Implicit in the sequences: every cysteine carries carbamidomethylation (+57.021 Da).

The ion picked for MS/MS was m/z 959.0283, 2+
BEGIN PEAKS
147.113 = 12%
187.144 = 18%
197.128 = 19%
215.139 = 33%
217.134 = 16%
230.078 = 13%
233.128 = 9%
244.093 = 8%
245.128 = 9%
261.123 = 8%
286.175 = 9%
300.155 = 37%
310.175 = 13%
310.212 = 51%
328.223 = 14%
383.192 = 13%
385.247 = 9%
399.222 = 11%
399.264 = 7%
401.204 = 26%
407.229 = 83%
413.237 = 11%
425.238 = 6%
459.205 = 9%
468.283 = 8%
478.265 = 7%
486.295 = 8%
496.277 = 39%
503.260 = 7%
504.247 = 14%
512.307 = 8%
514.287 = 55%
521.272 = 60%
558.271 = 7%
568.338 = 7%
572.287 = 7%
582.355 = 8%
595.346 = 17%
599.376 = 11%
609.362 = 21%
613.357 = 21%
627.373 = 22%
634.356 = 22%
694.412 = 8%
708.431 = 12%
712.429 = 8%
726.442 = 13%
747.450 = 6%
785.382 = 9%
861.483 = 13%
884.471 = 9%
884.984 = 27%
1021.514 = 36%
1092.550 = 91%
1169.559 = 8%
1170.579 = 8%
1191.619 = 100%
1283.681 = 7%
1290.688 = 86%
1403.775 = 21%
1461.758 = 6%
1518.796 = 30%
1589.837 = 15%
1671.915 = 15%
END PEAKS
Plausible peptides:
1. LTLADIVVACNLLNPYK: 99%
Modifications: only the fixed ones; Calculated mass: 1916.0441 Da; Matched intensity: 79%; Protein's organism: Psylliodes chrysocephalus; Neutral mass: 1916.042 Da; Order taken from the database: L1-T2, N11-L12
Identified fragments:
m/z 1191.619: y10
m/z 1092.550: y9
m/z 1290.688: y11
m/z 407.229: y3
m/z 521.272: y4
m/z 514.287: b5
m/z 310.212: b3-H2O
m/z 496.277: b5-H2O
m/z 300.155: internal-LAD
m/z 1021.514: y8
m/z 215.139: b2
m/z 1518.796: y13
m/z 401.204: internal-TLAD
m/z 627.373: b6
m/z 634.356: y5
m/z 1403.775: y12
m/z 609.362: b6-H2O
m/z 197.128: b2-H2O
m/z 187.144: a2
m/z 1589.837: y14
m/z 328.223: b3
m/z 504.247: y4-NH3
m/z 726.442: b7
m/z 861.483: y7
m/z 310.175: y2
m/z 708.431: b7-H2O
m/z 147.113: y1
m/z 413.237: internal-LADI
m/z 599.376: a6
m/z 399.222: internal-ADIV
m/z 233.128: internal-PY-CO
m/z 459.205: internal-ACNL
m/z 286.175: internal-TLA
m/z 261.123: internal-PY
m/z 486.295: a5
m/z 503.260: y4-H2O
m/z 399.264: b4

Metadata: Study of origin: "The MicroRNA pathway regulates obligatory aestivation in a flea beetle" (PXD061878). Sample: Psylliodes chrysocephalus. The peptides result from digestion with trypsin. Instrument used: Q Exactive. Fragmentation used: HCD.